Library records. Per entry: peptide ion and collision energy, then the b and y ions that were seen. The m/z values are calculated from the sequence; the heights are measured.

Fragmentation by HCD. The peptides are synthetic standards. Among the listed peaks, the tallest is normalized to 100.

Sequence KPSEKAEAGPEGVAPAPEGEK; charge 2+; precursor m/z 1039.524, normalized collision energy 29
147.113 2 y1
226.155 7 b2
313.187 3 b3
333.177 22 y3
442.230 15 b4
462.219 3 y4
559.272 97 y5
570.325 24 b5
630.309 10 y6
640.828 1 b13 2+
641.362 14 b6
676.346 3 b14 2+
724.873 1 b15 2+
727.362 100 y7
760.391 7 b16 2+
770.404 27 b7
798.399 52 y8
808.918 1 b17 2+
818.912 2 y17 2+
841.441 32 b8
873.439 12 b18 2+
883.434 4 y18 2+
897.468 4 y9
898.463 20 b9
901.950 4 b19 2+
926.950 27 y19 2+
954.489 21 y10
966.471 30 b20 2+
975.476 54 y20 2+
1083.532 2 y11
1124.558 15 b11
1180.584 21 y12
1181.580 10 b12
1237.606 34 y13
1280.648 27 b13
1308.643 21 y14
1351.685 48 b14
1437.686 11 y15
1448.738 2 b15
1508.723 12 y16
1519.775 27 b16
1636.818 3 y17
1745.870 3 b18

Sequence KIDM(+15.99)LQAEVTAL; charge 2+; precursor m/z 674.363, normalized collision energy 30
132.102 29 y1
203.139 58 y2
242.186 3 b2
304.187 25 y3
357.213 5 b3
373.199 11 b6 2+
403.255 3 y4
408.718 21 b7 2+
473.239 41 b8 2+
504.249 5 b4
522.773 11 b9 2+
532.298 5 y5
573.297 49 b10 2+
608.816 7 b11 2+
617.333 14 b5
745.391 40 b6
816.428 47 b7
945.471 100 b8
1044.539 48 b9
1145.587 21 b10
1216.624 8 b11

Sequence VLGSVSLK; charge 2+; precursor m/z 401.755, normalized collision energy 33
147.113 18 y1
213.160 12 b2
260.197 18 y2
347.229 36 y3
357.213 2 b4
446.297 8 y4
533.329 8 y5
590.351 100 y6
703.435 36 y7